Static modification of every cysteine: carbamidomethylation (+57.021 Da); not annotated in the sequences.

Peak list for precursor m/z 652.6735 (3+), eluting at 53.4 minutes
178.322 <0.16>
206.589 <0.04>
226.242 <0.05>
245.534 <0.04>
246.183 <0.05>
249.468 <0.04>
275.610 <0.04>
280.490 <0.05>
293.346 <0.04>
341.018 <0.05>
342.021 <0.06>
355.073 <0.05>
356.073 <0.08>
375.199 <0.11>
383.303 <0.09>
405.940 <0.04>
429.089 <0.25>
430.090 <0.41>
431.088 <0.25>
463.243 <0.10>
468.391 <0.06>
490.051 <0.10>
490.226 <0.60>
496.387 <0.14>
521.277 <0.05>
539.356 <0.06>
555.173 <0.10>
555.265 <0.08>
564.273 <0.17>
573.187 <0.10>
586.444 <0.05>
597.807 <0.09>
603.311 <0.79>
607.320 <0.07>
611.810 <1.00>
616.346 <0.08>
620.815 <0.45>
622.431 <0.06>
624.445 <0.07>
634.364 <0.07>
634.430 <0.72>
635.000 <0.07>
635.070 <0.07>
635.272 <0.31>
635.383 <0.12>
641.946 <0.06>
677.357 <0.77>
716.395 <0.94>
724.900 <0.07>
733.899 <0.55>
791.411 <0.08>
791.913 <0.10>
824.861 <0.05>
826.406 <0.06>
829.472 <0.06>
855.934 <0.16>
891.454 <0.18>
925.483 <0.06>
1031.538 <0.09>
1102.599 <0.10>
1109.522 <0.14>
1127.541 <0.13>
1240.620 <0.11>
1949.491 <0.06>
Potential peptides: {"HFAIIDEVDSILIDEAR": "confident"}
Elemental formula: C87H138N22O29 | Error: -0.7 ppm | Explained intensity: 61% | Backbone bonds with an ion: 9 of 16 | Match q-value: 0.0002 | Protein match: Protein translocase subunit SecA 1 (secA1, Q99VM2) | Protein positions: 208-224 | Species: Staphylococcus aureus | Precursor neutral mass: 1954.999 Da | Residues the ladder does not order: H1-E7, D9-S10
Peak assignments: y3 (375.20), b8^2 (463.24), y4 (490.23), b10-18^2 (555.27), b10^2 (564.27), y5 (603.31), b11-18^2 (611.81), b11^2 (620.82), b12^2 (677.36), y6 (716.40), b13-18^2 (724.90), b13^2 (733.90), b14^2 (791.41), b14^2 M+1 (791.91), b7 (826.41), y7 (829.47), b15^2 (855.93), b16^2 (891.45), b8 (925.48), y9 (1031.54), b10-18 (1109.52), b10 (1127.54), b11 (1240.62)

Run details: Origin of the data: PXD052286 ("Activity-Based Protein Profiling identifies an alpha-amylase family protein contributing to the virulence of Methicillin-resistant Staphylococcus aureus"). The sample comes from Staphylococcus aureus. Experimental condition: strain: USA300 JE2; material: cells; medium: tryptic soy agar with 100 mM MgCl2; time: 24 h growth; extract: streptavidin enrichment of probe-labelled proteins. Digested with trypsin. Tandem mass spectra were obtained on LTQ Orbitrap by means of CID fragmentation.